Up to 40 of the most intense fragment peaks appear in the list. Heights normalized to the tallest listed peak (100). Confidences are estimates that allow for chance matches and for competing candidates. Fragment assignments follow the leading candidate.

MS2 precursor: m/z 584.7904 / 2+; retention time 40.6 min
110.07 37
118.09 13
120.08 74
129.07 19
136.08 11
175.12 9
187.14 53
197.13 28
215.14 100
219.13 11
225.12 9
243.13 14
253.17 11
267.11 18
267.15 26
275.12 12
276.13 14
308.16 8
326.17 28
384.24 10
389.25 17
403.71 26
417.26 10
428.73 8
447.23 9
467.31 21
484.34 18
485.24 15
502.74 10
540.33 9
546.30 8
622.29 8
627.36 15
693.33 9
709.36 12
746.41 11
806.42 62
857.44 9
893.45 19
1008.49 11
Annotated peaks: y1+ (175.12); y2+ (417.26); y3+ (546.30); y4+ (709.36); y5+ (806.42); y5++ (403.71); y6+ (893.45); y6++ (447.23); b2+ (129.07); b3+ (276.13); imm F (120.08); imm Y (136.08)
Best match: AGFSPYEK[GG]R
ID confidence: firm, 99%
Modifications: a diglycine remnant of ubiquitin on K8; Molecular formula: C52H77N15O16; Intensity explained: 34%; Bonds covered: 7 of 8; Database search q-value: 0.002; Source protein: 60S ribosomal protein L36 (A0A0F7SLD4); Location: 49-57; Organism: Phaffia rhodozyma; Observed mass: 1167.566 Da; Residues the ladder does not order: A1-G2

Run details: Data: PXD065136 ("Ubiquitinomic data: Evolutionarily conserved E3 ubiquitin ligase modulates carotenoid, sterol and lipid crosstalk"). Species sampled: Phaffia rhodozyma. Sample details: strain: CBS 6938; genotype: wild type; material: cells; time: 12 h culture; extract: K-ε-GG ubiquitin remnant peptide enrichment. Proteolysis was carried out with trypsin. Spectra were recorded on Q Exactive HF-X using HCD fragmentation.